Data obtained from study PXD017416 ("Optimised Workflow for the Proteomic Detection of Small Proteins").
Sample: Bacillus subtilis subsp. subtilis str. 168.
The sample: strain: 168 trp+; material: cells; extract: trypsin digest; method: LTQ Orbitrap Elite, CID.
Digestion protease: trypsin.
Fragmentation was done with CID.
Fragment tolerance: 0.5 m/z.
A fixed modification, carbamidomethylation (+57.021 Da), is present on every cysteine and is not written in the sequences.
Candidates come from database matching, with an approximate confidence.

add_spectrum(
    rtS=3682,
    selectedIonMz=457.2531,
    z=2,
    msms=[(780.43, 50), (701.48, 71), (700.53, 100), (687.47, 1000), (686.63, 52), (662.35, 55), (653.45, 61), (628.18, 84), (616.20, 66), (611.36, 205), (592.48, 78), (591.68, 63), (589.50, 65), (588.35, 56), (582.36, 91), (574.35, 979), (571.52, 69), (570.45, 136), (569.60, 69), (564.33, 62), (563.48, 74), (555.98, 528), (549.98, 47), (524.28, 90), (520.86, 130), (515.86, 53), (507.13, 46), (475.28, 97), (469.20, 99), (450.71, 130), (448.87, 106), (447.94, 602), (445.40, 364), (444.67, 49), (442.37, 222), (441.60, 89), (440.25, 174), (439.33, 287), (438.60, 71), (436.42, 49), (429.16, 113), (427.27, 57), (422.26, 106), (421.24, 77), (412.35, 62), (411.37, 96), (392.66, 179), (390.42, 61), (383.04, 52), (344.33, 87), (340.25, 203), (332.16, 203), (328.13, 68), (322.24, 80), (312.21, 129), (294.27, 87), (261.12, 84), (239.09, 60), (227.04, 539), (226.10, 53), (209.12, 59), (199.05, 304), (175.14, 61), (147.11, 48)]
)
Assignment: (+26.02)-EAIEIANK
Probability: 0.60
Neutral mass: 912.492 Da
Peak assignments: y1+ at 147.11, a2+ at 199.05, b2-H2O+ at 209.12, b2+ at 227.04, y2+ at 261.12, a3+ at 312.21, b3-H2O+ at 322.24, y3+ at 332.16, b3+ at 340.25, y6++ at 344.33, y4-H2O+ at 427.27, y4+ at 445.40, parent-H2O++ at 447.94, b4+ at 469.20, y5+ at 574.35, b5+ at 582.36, b6+ at 653.45, y6+ at 687.47